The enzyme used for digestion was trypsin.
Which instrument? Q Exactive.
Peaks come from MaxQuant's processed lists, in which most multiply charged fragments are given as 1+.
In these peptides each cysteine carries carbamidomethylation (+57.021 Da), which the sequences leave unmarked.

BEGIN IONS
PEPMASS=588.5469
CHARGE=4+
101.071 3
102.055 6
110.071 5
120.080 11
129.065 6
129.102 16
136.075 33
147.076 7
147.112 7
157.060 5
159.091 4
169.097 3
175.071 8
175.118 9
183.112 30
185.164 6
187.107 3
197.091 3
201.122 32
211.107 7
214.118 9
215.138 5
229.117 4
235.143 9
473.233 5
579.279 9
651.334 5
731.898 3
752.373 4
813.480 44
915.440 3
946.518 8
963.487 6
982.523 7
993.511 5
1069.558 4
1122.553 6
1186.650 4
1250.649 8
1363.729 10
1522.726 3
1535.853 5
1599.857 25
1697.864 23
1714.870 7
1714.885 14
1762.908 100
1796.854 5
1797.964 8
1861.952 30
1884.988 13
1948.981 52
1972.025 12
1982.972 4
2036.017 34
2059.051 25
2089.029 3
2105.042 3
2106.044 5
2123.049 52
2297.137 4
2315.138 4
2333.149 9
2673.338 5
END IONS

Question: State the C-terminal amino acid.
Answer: Arginine, symbol R.

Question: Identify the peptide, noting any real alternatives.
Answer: EVSSSFDHVIKETTREM[Oxidation]IAR (prob. 99%)

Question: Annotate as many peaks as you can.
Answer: 175.12 (y1); 993.51 (y8); 1122.55 (y9); 1250.65 (y10); 1363.73 (y11); 731.90 (y12++); 1599.86 (y13); 1714.89 (y14); 1861.95 (y15); 1948.98 (y16); 2036.02 (y17); 2123.05 (y18); 229.12 (b2); 1186.65 (y10-CH4SO); 1535.85 (y13-CH4SO); 1697.86 (y14-NH3); 1797.96 (y15-CH4SO); 1884.99 (y16-CH4SO); 1972.03 (y17-CH4SO); 2059.05 (y18-CH4SO); 2105.04 (y18-H2O); 211.11 (b2-H2O); 102.06 (a1); 201.12 (a2); 147.08 (internal SS-CO); 157.06 (internal SS-H2O); 169.10 (internal VS-H2O); 175.07 (internal SS); 187.11 (internal VS); 110.07 (Imm-H); 120.08 (Imm-F); 2106.04 (y18-H2O isotope)

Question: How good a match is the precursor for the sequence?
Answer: Since the calculated m/z is 588.5470, the error works out to -0.1 ppm.

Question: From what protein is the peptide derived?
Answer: Mitochondrial carrier homolog 2 (MTCH2, Q9Y6C9), residues 112 to 131.